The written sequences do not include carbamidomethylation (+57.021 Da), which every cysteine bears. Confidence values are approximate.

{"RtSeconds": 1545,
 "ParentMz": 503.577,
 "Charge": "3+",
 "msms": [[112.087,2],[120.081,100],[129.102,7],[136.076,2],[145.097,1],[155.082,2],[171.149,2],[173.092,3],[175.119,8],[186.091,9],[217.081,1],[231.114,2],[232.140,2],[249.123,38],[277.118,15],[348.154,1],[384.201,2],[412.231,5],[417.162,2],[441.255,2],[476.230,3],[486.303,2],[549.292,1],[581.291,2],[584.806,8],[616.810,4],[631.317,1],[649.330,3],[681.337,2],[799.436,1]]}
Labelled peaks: y1 at 175.119, y2 at 232.140, y4 at 476.230, y10^2+ at 581.291, y11^2+ at 616.810, y12^2+ at 681.337, b2 at 277.118, b3 at 348.154, y4-CH4SO at 412.231, y7-NH3 at 799.436, y10-CH4SO^2+ at 549.292, y11-CH4SO^2+ at 584.806, y12-CH4SO^2+ at 649.330, a2 at 249.123, int AT-CO at 145.097, int AT-H2O at 155.082, int AT at 173.092, int TD at 217.081, int EATD at 417.162, immonium R-NH3 at 112.087, immonium F at 120.081
Top hit: FEATDEALRPM[Oxidation]GR (very high)
Mods: oxidation on M11
Elemental formula: C63H101N19O22S
Share of listed intensity explained: 88%
Protein: DNA gyrase subunit A (gyrA, A0ACD4B600)
Residues the ladder does not order: T4-R9, P10-M11

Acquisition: Species sampled: Microbacterium sp. Experimental condition: strain: HG3. Proteins were cut into peptides with trypsin. Acquisition was done on Q Exactive HF.